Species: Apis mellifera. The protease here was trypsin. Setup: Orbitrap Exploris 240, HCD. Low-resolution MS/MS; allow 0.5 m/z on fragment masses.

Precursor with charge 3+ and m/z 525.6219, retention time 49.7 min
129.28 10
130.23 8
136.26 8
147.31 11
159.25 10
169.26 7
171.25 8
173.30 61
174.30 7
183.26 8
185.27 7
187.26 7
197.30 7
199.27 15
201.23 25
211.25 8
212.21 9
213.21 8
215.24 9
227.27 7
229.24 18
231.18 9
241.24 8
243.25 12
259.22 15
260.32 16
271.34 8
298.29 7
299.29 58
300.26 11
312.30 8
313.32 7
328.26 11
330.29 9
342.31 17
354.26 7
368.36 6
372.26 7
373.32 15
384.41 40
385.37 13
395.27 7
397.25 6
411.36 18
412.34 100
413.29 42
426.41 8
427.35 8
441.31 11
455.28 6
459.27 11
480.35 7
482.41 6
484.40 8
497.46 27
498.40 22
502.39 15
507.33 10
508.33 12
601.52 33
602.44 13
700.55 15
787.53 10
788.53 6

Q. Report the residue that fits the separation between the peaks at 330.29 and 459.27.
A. The match is glutamate (E): gap 128.98, residue mass 129.04.

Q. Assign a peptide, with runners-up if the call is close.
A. SLEELDTSVVELLK
Chance of being right: 0.99
Other contenders: -

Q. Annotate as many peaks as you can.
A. 147.31: y1; 173.30: a2; 183.26: b2-H2O; 187.26: y3²⁺; 201.23: b2; 243.25: y2-NH3; 260.32: y2; 312.30: b3-H2O; 330.29: b3; 373.32: y3; 441.31: b4-H2O; 459.27: b4; 484.40: y4-H2O; 502.39: y4; 601.52: y5; 602.44: y5 13C; 700.55: y6; 787.53: y7

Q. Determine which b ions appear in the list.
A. b2, b3 and b4.

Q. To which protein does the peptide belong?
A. Cilia- and flagella-associated protein 251-like (107965285, A0A7M7IIN9), residues 147 to 160.